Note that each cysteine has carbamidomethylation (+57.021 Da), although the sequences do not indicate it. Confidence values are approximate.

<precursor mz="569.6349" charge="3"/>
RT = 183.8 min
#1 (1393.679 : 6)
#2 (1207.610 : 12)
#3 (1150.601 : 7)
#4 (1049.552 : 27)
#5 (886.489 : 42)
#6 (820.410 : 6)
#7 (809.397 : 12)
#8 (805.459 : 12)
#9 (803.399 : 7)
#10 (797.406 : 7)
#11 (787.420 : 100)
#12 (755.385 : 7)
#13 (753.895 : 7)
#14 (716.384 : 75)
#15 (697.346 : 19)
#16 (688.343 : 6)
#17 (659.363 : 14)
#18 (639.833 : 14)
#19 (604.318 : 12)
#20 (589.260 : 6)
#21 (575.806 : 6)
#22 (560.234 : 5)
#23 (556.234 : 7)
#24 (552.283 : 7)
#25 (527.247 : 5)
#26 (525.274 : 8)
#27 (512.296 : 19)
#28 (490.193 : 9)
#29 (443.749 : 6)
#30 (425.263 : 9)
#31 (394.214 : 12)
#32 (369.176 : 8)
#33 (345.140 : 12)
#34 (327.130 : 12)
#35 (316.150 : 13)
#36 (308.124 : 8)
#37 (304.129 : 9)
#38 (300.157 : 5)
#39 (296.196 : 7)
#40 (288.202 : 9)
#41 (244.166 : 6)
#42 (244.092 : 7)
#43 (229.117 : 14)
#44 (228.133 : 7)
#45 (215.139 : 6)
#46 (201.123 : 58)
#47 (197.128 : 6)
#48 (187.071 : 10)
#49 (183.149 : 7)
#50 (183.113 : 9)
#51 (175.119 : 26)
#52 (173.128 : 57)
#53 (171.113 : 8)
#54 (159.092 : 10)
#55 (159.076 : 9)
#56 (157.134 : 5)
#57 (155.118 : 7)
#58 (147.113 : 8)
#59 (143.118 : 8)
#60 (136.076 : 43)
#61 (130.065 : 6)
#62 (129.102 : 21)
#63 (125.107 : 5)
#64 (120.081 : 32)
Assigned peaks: 175.119 (y1), 288.202 (y2), 425.263 (y3), 512.296 (y4), 659.363 (y5), 716.384 (y6), 787.420 (y7), 394.214 (y7 2+), 886.489 (y8), 443.749 (y8 2+), 1049.552 (y9), 1150.601 (y10), 575.806 (y10 2+), 604.318 (y11 2+), 639.833 (y12 2+), 1393.679 (y13), 697.346 (y13 2+), 753.895 (y14 2+), 797.406 (y15 2+), 201.123 (b2), 688.343 (y13-H2O 2+), 183.113 (b2-H2O), 296.196 (b3-H2O), 803.399 (b8-H2O), 173.128 (a2), 143.118 (int. VA-CO), 159.076 (int. GT), 171.113 (int. VA), 187.071 (int. DA), 228.133 (int. VAG), 229.117 (int. ID), 244.092 (int. DAG), 300.157 (int. IDA), 316.150 (int. SID), 345.140 (int. DAGT), 120.081 (imm F), 136.076 (imm Y)
Rank 1: LSIDAGTYVAGFSHLR [near certain, 99%]
Mods: none
Formula: C77H119N21O23
Calculated mass: 1705.8788 Da
Error: +2.4 ppm
Explained intensity: 77%
Bond coverage: 15 of 15
Neutral mass: 1705.883 Da
Residues whose order the peaks leave open: none

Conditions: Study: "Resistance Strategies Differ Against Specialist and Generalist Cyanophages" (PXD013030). Sample details: organism: Synechococcus; treatment: cyanophage infection. Protein digestion was performed with trypsin. Spectra from Q Exactive, fragmentation method HCD.